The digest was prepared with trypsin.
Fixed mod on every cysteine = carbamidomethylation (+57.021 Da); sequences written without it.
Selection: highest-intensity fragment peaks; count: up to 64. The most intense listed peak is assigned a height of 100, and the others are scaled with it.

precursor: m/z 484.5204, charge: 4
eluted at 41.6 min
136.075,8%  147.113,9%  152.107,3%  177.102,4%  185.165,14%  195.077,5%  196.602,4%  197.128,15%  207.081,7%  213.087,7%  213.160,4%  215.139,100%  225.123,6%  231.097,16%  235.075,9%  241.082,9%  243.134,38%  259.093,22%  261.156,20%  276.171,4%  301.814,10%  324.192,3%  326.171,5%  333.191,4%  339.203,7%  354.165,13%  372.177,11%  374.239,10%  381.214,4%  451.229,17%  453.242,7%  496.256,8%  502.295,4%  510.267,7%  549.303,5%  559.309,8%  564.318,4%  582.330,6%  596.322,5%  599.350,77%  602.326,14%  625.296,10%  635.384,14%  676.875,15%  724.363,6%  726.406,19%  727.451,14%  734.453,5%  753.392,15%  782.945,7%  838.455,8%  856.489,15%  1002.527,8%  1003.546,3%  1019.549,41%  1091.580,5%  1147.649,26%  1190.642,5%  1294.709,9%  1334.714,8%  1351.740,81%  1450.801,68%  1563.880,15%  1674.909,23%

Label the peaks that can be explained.
215.14 a2, 1351.74 y11, 599.35 y5, 1450.80 y12, 1019.55 y8, 243.13 b2, 1147.65 y9, 1674.91 b14, 259.09 int EE, 261.16 y2, 231.10 int EE-CO, 856.49 y7, 1563.88 y13, 727.45 y6, 185.17 int LV-CO, 354.17 b3-H2O, 372.18 b3, 374.24 y3, 1294.71 y10, 147.11 y1, 241.08 int EE-H2O, 838.46 y14-NH3 2+, 136.08 imm(Y), 1002.53 y8-NH3, 496.26 int GFKY, 1334.71 y11-NH3, 453.24 int PQIN, 339.20 int PQI, 582.33 y5-NH3, 225.12 b2-H2O, 549.30 int KYEK, 276.17 int FK, 213.16 int LV, 333.19 int GFK, 502.30 y4

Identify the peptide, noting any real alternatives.
LEELVGFKYEKPQINK - 0.99

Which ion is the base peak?
m/z 215.139 = a2; the first 2 residues (LE), charge 1+, minus CO.

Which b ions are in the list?
b2, b3 and b14.

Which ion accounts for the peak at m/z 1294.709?
The ion y10 gives the peak at m/z 1294.709; it corresponds to the last 10 residues (FKYEKPQINK), charge 1+.